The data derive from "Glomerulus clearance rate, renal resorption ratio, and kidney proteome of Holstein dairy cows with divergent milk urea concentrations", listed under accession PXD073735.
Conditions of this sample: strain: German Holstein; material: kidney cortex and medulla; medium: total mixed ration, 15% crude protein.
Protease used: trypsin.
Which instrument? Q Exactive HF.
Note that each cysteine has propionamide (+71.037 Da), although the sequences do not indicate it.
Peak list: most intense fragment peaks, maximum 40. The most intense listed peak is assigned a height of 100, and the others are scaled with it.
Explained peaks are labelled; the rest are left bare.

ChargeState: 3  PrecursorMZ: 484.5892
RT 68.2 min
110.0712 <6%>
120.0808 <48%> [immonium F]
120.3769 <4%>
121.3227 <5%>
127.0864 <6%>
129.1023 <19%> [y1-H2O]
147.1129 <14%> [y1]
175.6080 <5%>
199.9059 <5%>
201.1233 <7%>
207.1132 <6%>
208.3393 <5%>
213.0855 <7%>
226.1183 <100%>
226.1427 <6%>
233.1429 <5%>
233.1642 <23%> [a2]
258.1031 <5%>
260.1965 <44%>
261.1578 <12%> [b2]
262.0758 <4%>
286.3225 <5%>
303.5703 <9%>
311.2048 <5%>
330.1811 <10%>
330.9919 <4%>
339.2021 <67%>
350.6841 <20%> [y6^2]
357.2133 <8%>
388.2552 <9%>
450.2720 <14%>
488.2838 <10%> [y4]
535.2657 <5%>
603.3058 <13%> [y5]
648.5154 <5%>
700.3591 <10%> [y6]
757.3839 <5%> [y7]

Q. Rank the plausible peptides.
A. LFLSFSGPDVQNK
Est. probability: 99%

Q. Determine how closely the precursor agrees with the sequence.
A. Error +0.1 ppm vs. calculated m/z 484.5892.

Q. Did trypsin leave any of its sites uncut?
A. No.

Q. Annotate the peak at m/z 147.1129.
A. m/z 147.1129: y1, the last residue (K), charge 1+.